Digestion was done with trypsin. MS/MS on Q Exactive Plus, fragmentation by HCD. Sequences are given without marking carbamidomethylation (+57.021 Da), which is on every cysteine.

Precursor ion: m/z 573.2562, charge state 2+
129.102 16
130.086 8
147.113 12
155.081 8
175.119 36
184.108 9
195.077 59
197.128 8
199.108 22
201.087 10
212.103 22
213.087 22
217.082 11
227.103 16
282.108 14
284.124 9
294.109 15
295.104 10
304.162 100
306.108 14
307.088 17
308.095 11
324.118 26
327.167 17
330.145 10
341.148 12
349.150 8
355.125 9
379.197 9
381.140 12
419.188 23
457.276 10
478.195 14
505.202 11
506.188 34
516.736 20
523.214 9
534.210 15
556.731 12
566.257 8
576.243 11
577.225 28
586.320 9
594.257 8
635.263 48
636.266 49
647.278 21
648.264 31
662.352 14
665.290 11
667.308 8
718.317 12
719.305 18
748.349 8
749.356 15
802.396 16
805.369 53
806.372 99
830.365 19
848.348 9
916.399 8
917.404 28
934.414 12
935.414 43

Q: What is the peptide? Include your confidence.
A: NPEGLTDDER
Probability: 0.99

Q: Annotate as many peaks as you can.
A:
* 175.119 = y1
* 184.108 = a2
* 195.077 = b2-NH3
* 212.103 = b2
* 284.124 = int. PEG
* 304.162 = y2
* 324.118 = b3-NH3
* 341.148 = b3
* 381.140 = b4-NH3
* 419.188 = y3
* 534.210 = y4
* 635.263 = y5
* 748.349 = y6
* 805.369 = y7
* 916.399 = y8-H2O
* 934.414 = y8

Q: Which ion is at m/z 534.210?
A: That's y4 at m/z 534.210, in other words the last 4 residues (DDER), charge 1+.

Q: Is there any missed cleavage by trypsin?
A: Missed sites: 0.